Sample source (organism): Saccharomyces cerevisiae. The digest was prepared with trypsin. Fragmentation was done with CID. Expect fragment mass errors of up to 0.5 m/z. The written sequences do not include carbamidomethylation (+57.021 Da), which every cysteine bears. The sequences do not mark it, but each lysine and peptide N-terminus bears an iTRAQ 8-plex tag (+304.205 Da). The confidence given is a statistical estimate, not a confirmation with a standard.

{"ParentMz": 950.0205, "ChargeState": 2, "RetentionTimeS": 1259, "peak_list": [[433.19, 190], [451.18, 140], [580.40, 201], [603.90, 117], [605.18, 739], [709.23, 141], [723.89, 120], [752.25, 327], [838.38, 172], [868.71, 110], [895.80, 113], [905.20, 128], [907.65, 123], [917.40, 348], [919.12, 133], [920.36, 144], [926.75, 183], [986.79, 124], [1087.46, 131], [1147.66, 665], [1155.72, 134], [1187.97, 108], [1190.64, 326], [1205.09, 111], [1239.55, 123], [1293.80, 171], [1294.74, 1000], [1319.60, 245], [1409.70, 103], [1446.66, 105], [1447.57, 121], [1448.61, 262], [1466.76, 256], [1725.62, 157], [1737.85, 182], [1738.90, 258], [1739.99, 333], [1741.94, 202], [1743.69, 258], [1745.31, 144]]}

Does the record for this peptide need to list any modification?
The answer is no.

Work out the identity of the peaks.
451.18 y1+ +K; 580.40 y2+ +E; 709.23 y3+ +E; 838.38 y4+ +E; 1147.66 y7+ +PVI; 1294.74 y8+ +F; 1409.70 y9+ +D; 1466.76 y10+ +G; 433.19 b1+ +Q; 605.18 b3+ +GD; 752.25 b4+ +F; 1190.64 b8+; 1319.60 b9+ +E; 1448.61 b10+ +E; 920.36 a6+

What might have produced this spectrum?
QGDFPVIEEEK [99%]

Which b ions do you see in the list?
b1, b3, b4, b8, b9 and b10.

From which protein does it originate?
Peptide transporter PTR2 (PTR2, P32901), residues 17 to 27.